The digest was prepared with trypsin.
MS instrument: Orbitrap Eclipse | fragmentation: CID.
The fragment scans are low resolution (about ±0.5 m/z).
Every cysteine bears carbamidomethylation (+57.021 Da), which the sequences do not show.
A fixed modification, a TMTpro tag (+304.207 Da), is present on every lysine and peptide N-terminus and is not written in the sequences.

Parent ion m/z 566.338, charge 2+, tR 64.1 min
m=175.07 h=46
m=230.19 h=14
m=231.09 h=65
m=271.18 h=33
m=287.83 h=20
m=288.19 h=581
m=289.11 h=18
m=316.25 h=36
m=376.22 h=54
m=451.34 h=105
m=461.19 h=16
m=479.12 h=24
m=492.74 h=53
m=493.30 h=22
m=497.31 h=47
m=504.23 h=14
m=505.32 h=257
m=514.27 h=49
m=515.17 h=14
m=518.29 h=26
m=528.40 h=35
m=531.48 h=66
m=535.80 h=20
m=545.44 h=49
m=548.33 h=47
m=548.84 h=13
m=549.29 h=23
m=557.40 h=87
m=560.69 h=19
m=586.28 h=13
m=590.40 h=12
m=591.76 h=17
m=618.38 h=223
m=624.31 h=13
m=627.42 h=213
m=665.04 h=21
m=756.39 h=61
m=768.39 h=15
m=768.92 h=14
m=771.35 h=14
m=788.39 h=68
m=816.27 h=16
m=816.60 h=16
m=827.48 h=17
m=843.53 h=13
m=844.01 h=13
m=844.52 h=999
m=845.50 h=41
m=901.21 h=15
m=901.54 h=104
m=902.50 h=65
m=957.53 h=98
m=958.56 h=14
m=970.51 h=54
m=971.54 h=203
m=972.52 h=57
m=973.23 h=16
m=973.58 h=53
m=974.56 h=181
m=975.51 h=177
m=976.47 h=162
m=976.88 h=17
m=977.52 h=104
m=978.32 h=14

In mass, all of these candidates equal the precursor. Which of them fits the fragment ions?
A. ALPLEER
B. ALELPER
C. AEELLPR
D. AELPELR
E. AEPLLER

D
Number of matched b and y ions: 5 for A, 6 for B, 6 for C, 10 for D and 6 for E.

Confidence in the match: near certain
Matched peaks:
y1+: 175.07
y2-NH3+: 271.18
y2+: 288.19
b1+: 376.22
y4-NH3+: 497.31
b2+: 505.32
y4+: 514.27
y4+ iso1: 515.17
prec-H2O++: 557.40
b3+: 618.38
y5+: 627.42
y6+: 756.39
b5+: 844.52
b5+ iso1: 845.50
b6+: 957.53
b6+ iso1: 958.56